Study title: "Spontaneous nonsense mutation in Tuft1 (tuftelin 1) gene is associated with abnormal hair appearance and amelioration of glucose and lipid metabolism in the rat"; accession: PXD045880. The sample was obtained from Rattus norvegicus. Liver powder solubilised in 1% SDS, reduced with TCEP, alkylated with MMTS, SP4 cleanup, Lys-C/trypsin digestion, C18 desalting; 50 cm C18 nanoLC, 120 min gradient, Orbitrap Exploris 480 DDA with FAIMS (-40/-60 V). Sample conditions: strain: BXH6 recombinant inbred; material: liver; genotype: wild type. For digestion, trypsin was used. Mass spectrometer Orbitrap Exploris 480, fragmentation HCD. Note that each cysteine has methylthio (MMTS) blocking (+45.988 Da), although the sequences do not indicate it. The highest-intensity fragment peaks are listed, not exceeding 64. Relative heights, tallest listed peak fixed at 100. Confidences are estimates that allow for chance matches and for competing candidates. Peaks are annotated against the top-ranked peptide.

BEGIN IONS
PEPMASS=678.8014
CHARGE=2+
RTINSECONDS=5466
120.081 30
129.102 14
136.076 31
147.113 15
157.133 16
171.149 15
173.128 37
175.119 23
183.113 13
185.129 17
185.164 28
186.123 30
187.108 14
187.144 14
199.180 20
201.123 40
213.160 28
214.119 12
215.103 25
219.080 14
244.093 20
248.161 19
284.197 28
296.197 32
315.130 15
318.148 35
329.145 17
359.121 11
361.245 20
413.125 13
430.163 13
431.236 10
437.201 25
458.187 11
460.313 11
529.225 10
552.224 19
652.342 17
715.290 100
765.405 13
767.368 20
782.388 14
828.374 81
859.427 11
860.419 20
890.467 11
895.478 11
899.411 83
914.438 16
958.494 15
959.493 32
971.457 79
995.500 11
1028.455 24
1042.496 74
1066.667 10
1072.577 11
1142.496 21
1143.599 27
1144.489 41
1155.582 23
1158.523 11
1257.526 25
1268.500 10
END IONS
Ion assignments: y1 175.119; y3 437.201; y4 552.224; y5 715.290; y6 828.374; y7 899.411; y8 1028.455; y9 1142.496; y10 1257.526; b2 215.103; b3 329.145; b4 458.187; b5 529.225; a2 187.108; int NEA 315.130; int DNE 359.121; imm(Y) 136.076
Assignment: VDNEAIYDICR [99%]
PTMs: only the fixed ones
Bonds covered: 9 of 10
Precursor neutral mass: 1355.588 Da
Order not shown by the fragments: I9-C10